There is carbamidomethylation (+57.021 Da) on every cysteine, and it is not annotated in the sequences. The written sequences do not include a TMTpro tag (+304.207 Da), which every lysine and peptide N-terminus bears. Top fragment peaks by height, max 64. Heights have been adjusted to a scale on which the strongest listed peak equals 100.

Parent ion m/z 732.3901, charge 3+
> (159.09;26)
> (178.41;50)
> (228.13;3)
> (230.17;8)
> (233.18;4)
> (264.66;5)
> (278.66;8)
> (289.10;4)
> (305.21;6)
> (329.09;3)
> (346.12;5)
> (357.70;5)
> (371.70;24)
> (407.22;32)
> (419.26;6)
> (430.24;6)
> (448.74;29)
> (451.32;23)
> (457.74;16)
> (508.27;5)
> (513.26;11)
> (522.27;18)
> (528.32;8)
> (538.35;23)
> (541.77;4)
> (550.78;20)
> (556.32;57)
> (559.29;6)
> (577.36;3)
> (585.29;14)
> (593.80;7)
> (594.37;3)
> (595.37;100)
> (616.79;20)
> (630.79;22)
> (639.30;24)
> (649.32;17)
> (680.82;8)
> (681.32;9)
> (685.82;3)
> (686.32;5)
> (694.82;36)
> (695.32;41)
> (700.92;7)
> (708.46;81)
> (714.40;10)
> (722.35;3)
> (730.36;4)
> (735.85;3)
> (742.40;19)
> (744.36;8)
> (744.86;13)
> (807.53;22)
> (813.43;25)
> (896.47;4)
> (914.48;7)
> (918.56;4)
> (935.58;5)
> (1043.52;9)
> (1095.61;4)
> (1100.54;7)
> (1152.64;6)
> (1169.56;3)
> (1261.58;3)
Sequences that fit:
#1 GGHWATEGCQVLGSK (99%)
PTMs: only the fixed ones; Theoretical neutral mass: 2194.1450 Da; Intensity explained: 78%; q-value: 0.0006; Observed mass: 2194.148 Da; Order not fixed by the main ion series: G1-G2
Peaks accounted for: 159.09 -> imm(W); 228.13 -> int(QV); 278.66 -> b3 2+; 289.10 -> int(CQ); 305.21 -> whole tag; 346.12 -> int(GCQ); 371.70 -> b4 2+; 407.22 -> b5 2+; 419.26 -> b2; 448.74 -> b6-H2O 2+; 451.32 -> y1; 457.74 -> b6 2+; 513.26 -> b7-H2O 2+; 522.27 -> b7 2+; 528.32 -> a3; 538.35 -> y2; 541.77 -> b8-H2O 2+; 550.78 -> b8 2+; 556.32 -> b3; 577.36 -> y3-H2O; 595.37 -> y3; 630.79 -> b9 2+; 685.82 -> b10-H2O 2+; 686.32 -> b10-H2O 2+ isotope; 694.82 -> b10 2+; 695.32 -> b10 2+ isotope; 708.46 -> y4; 714.40 -> a4; 735.85 -> b11-NH3 2+; 742.40 -> b4; 744.36 -> b11 2+; 744.86 -> b11 2+ isotope; 807.53 -> y5; 813.43 -> b5; 896.47 -> b6-H2O; 914.48 -> b6; 918.56 -> y6-NH3; 935.58 -> y6; 1043.52 -> b7; 1095.61 -> y7; 1100.54 -> b8; 1152.64 -> y8

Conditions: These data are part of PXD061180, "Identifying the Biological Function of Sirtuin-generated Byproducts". The specimen is from Homo sapiens. Sample conditions: strain: HCT116; material: cell lysate; extract: soluble fraction after 48-58 °C heat gradient; multiplexed treatments: water control, O-acetyl-ADP-ribose, ADP-ribose, nicotinamide, NAD, AMP (1 mM each). The digesting enzyme was trypsin. MS2 spectra: HCD, acquired on Orbitrap Fusion Lumos.